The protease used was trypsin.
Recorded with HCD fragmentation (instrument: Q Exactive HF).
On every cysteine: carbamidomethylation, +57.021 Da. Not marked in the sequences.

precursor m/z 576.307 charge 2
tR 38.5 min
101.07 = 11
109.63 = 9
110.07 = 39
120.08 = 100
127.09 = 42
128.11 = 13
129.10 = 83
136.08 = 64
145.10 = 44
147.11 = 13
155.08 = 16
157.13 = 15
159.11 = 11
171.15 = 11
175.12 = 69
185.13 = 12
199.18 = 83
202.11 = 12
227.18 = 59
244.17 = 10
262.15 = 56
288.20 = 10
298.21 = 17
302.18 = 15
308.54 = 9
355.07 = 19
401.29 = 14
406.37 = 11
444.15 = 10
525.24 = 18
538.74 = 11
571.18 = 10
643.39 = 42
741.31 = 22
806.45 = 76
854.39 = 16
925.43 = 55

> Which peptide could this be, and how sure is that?
IIALGSGYDSR
Chance of being right: 99%
Lower-ranked matches: none

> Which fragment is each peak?
a(2): 199.18
y(1): 175.12
imm(Y): 136.08
b(2): 227.18
y(2): 262.15
y(7): 741.31
b(3): 298.21
y(8): 854.39

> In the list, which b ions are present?
b2 and b3.

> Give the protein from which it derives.
Uncharacterized protein (PTTT1_LOCUS22968, A0A8J9X2G7), residues 193 to 203.

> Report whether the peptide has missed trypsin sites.
None present.